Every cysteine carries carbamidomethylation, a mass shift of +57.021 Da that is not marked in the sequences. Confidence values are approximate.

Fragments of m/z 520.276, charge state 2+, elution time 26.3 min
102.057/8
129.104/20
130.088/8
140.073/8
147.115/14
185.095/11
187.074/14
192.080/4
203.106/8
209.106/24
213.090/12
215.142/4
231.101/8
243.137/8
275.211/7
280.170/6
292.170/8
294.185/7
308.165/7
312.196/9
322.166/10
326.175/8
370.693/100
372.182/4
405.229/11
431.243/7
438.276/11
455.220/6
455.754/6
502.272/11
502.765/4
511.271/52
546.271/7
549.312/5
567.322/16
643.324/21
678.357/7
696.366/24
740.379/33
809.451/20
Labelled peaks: {"102.057": "a(1)", "129.104": "y(1)-H2O", "130.088": "y(1)-NH3", "147.115": "y(1)", "203.106": "a(2)", "213.090": "b(2)-H2O", "215.142": "internal TL", "231.101": "b(2)", "243.137": "internal LE", "275.211": "y(2)", "292.170": "internal YK", "326.175": "b(3)-H2O", "372.182": "internal LEE", "405.229": "y(6)²⁺", "438.276": "y(3)", "455.220": "b(4)-H2O", "455.754": "y(7)²⁺", "511.271": "precursor-H2O²⁺", "549.312": "y(4)-H2O", "567.322": "y(4)", "678.357": "y(5)-H2O", "696.366": "y(5)", "809.451": "y(6)"}
Peptide: ETLEEYKK 99%
PTMs: none
Chemical formula: C46H74N10O17
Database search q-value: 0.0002
Residues the ladder does not order: none

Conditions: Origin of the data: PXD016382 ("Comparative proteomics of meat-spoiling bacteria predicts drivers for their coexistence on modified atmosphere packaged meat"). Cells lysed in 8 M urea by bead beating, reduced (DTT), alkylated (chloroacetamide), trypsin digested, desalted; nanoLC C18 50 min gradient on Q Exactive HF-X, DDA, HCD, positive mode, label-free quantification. Experimental condition: material: bacterial cells; medium: meat simulation medium; time: exponential growth phase. The proteins were cleaved with trypsin. Measured on Q Exactive HF-X (HCD).